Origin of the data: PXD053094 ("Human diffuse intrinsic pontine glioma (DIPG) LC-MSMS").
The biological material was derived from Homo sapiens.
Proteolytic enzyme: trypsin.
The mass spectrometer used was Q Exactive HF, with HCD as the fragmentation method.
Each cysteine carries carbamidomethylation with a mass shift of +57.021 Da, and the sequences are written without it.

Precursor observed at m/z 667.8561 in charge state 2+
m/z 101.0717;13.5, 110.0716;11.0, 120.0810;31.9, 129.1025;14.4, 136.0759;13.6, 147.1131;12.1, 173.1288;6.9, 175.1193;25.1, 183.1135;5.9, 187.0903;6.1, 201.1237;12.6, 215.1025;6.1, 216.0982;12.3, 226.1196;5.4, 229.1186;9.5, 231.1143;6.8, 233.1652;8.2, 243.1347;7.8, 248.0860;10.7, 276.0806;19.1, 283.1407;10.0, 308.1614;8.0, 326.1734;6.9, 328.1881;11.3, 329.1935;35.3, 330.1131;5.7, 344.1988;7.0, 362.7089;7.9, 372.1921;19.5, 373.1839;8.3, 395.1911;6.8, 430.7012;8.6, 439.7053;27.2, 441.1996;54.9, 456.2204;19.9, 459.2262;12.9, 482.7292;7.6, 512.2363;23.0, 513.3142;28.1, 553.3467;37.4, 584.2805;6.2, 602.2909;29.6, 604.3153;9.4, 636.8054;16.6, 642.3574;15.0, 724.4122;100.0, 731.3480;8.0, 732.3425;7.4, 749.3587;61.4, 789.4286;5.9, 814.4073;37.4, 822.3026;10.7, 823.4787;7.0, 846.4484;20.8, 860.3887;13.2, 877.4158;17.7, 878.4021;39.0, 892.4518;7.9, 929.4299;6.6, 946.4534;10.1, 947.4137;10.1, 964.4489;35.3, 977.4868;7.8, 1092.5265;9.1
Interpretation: (pyro)-ETIDAVPNAIPGR
Reliability: favoured, 75%
Precursor neutral mass: 1333.698 Da
Fragment matches:
y1	175.1193
internal PNA	283.1407
b3-H2O	308.1614
b3	326.1734
y3	329.1935
y7^2	362.7089
b4	441.1996
b5	512.2363
y5	513.3142
y7	724.4122
y8	823.4787